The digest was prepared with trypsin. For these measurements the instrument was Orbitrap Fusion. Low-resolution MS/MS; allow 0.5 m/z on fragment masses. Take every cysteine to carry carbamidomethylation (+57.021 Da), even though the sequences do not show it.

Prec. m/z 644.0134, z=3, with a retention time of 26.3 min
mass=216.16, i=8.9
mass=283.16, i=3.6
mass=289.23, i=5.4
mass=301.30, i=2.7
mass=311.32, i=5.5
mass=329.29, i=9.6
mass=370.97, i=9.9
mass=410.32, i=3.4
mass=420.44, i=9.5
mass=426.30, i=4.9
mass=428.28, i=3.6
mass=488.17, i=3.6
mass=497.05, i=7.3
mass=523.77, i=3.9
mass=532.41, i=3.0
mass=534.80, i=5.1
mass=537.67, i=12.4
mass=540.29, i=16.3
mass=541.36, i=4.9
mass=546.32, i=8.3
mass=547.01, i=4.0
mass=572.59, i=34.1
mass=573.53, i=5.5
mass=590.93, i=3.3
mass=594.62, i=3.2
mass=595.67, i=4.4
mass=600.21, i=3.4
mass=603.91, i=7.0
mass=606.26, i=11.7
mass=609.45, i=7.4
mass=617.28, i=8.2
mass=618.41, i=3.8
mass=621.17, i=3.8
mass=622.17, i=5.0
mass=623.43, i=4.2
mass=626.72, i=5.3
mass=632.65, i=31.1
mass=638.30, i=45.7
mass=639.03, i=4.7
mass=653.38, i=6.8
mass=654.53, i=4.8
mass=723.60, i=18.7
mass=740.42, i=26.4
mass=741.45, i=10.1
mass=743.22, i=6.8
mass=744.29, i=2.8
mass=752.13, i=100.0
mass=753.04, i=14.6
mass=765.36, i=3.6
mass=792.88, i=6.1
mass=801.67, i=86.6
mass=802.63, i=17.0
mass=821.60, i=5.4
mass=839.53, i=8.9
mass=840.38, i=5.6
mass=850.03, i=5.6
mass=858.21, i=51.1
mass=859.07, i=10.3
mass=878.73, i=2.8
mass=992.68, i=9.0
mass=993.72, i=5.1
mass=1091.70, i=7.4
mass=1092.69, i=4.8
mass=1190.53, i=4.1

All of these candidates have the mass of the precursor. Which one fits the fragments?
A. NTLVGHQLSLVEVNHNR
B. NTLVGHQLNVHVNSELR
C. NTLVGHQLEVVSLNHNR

C - NTLVGHQLEVVSLNHNR.

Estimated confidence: almost certain
Peak identities: 289.23 -> y2, 426.30 -> y3, 540.29 -> y4, 653.38 -> y5, 740.42 -> y6, 370.97 -> y6²⁺, 839.53 -> y7, 420.44 -> y7²⁺, 590.93 -> y10²⁺, 723.60 -> y12²⁺, 752.13 -> y13²⁺, 801.67 -> y14²⁺, 858.21 -> y15²⁺, 572.59 -> y15³⁺, 606.26 -> y16³⁺, 216.16 -> b2, 329.29 -> b3, 428.28 -> b4, 992.68 -> b9, 497.05 -> b9²⁺, 1091.70 -> b10, 546.32 -> b10²⁺, 878.73 -> b16²⁺, 311.32 -> b3-H2O, 410.32 -> b4-H2O, 301.30 -> a3, 537.67 -> b10-H2O²⁺ or b10-NH3²⁺, 638.30 -> p-H2O³⁺, 541.36 -> y4 iso1, 741.45 -> y6 iso1, 840.38 -> y7 iso1, 993.72 -> b9 iso1, 1092.69 -> b10 iso1